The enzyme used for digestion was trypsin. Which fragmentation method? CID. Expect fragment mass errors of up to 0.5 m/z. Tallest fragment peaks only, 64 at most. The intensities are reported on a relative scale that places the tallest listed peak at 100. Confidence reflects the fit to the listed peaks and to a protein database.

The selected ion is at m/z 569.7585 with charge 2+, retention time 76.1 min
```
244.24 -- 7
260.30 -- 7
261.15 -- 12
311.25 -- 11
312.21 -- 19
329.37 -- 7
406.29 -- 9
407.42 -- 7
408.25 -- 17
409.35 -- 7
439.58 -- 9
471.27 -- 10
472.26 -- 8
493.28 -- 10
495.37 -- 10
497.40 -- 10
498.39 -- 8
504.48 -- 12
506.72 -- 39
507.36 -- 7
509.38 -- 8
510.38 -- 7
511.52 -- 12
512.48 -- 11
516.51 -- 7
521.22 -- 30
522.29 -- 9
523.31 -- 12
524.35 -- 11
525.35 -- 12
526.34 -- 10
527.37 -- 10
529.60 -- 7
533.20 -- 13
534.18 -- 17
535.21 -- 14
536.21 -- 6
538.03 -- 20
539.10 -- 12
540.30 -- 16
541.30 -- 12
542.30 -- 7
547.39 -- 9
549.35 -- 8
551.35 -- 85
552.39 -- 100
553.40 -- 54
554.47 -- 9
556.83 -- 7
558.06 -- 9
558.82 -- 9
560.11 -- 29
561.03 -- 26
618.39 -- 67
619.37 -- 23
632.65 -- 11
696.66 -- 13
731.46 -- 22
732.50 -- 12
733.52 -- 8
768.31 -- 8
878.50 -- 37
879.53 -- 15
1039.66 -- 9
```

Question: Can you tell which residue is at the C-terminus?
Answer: Residue: lysine (K).

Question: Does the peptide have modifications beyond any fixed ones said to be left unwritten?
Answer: Yes, the peptide has oxidation on M3.

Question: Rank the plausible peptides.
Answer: MEM(+15.99)LPDTTGK, firm, 99%

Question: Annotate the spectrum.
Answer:
  406.29 y4
  618.39 y6
  731.46 y7
  878.50 y8
  504.48 y9(2+)
  261.15 b2
  408.25 b3
  493.28 a4
  521.22 b4 or y5
  619.37 y6 iso1
  732.50 y7 iso1
  879.53 y8 iso1

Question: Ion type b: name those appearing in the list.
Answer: b2 and b3.

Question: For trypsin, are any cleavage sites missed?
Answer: Zero.